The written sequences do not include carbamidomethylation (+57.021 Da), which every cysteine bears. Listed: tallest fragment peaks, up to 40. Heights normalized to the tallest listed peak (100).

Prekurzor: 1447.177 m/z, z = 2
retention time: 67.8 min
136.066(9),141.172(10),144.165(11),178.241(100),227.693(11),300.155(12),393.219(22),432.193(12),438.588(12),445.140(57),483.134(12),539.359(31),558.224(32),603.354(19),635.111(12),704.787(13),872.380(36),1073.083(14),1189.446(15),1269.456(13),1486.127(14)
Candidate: [-17.0265]-QM[+15.9949]GELSQVLADIDDFSVEGQEPIVM[+15.9949]K
Estimated confidence: 0.60
Observed mass: 2892.339 Da
Ions assigned: 445.140 b4, 872.380 b8, 558.224 b5, 539.359 y5-CH4SO, 393.219 y3, 603.354 y5, 300.155 GEL internal

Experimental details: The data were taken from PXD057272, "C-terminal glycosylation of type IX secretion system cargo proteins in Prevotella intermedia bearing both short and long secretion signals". The sample under study is from Prevotella intermedia ATCC 25611 = DSM 20706. The study characterises C-terminal glycosylation and signal cleavage of type IX secretion system cargo proteins in Prevotella intermedia, which carry short or long C-terminal signal domains. Membrane and outer membrane vesicle fractions were partially deglycosylated, separated by SDS-PAGE into gel segments and analysed by LC-MS/MS; culture fluid proteins below 10 kDa were analysed to locate cleavage sites. Conditions of this sample: strain: ATCC 25611; medium: brain-heart infusion and tryptic soy broth with hemin, vitamin K and cysteine; time: 24 h growth. Protein cleavage by trypsin. Analysis was carried out on Orbitrap Fusion Lumos.